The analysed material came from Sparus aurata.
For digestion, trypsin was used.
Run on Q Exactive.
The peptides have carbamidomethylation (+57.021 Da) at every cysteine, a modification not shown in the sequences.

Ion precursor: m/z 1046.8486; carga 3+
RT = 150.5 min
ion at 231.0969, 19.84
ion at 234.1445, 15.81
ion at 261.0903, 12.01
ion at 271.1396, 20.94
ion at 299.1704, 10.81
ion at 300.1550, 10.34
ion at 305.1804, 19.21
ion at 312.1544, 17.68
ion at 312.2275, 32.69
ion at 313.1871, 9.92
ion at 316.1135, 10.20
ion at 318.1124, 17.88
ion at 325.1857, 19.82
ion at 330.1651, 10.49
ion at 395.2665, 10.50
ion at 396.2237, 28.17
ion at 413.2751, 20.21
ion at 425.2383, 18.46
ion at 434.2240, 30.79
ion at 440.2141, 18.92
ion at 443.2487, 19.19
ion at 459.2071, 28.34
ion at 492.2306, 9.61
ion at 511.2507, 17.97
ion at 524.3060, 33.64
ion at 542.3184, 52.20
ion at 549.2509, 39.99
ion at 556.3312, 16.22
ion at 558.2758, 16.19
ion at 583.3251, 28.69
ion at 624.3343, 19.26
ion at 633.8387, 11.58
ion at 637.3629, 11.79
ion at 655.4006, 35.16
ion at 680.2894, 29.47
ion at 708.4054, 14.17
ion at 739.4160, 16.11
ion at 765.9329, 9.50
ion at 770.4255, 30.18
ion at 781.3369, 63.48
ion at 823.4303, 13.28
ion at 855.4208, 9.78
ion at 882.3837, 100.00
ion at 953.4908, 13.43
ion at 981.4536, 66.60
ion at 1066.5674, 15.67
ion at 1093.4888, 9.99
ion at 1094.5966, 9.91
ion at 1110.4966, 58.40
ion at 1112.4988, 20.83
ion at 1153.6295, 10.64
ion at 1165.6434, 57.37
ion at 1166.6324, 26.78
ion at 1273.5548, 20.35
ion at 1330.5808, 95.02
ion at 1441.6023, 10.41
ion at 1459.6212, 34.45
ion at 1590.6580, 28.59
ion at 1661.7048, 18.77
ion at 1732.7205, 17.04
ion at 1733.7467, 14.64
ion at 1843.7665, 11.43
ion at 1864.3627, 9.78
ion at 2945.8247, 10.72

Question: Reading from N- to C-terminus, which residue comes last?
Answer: It is lysine (K).

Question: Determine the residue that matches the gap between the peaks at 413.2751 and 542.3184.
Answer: The peaks are 129.0433 apart, matching glutamate (E) with residue mass 129.0426.

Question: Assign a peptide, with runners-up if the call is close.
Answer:
  VIVTEIDPINALQAAMEGYEVTTMDEASK (confident, 99%)

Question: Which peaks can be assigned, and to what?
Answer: 234.1445 -> y2 | 305.1804 -> y3 | 434.2240 -> y4 | 549.2509 -> y5 | 680.2894 -> y6 | 781.3369 -> y7 | 882.3837 -> y8 | 981.4536 -> y9 | 1110.4966 -> y10 | 1273.5548 -> y11 | 1330.5808 -> y12 | 1459.6212 -> y13 | 1590.6580 -> y14 | 1661.7048 -> y15 | 1732.7205 -> y16 | 312.2275 -> b3 | 413.2751 -> b4 | 542.3184 -> b5 | 655.4006 -> b6 | 770.4255 -> b7 | 1094.5966 -> b10 | 1165.6434 -> b11 | 1441.6023 -> y13-H2O | 1843.7665 -> y17-NH3 | 395.2665 -> b4-H2O | 524.3060 -> b5-H2O | 231.0969 -> TE internal | 261.0903 -> ME internal | 271.1396 -> QAA internal | 299.1704 -> INA internal | 312.1544 -> VTE-H2O internal | 313.1871 -> ALQ internal | 316.1135 -> DEA internal | 318.1124 -> MEG internal | 325.1857 -> PIN internal | 330.1651 -> VTE internal | 396.2237 -> PINA internal | 440.2141 -> DPIN internal | 443.2487 -> IVTE internal | 459.2071 -> TEID internal | 637.3629 -> PINALQ internal

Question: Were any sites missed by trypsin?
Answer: No missed sites.